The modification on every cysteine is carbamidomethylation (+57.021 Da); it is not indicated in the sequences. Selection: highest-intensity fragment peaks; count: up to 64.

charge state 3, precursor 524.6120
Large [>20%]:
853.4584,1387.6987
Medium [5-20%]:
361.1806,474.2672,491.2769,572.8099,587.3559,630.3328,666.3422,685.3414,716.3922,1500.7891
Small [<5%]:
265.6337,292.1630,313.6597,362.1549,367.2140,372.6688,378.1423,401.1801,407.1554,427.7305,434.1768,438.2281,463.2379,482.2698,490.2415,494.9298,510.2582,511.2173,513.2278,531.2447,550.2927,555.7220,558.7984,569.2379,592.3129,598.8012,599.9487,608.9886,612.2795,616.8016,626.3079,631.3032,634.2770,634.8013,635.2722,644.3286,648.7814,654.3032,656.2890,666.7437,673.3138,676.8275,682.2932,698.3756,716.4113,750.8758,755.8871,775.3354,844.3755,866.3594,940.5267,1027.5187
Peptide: ALGADYKHELLGER - near certain, 99%
Mods: none
Formula: C69H110N20O22
Mass error: +2.4 ppm
Matched intensity: 65%
Cleavages seen: 10 of 13
Protein's organism: Flavobacterium johnsoniae
Neutral mass: 1570.814 Da
Order not fixed by the main ion series: G3-A4, G12-R14
Annotation:
361.18  y3
407.16  internal GADY
463.24  y12^3
474.27  y4
482.27  y8-18^2
491.28  y8^2
572.81  y9^2
587.36  y5
630.33  y10^2
685.34  y12-18^2
698.38  y6-18
716.39  y6
853.46  y7
1387.70  y12
1500.79  y13

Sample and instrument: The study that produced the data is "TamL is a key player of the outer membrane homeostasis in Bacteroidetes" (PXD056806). Sample from Flavobacterium johnsoniae. Recorded for this sample: medium: CYE medium. Proteins were cut into peptides with trypsin. The instrument in this experiment was timsTOF Pro.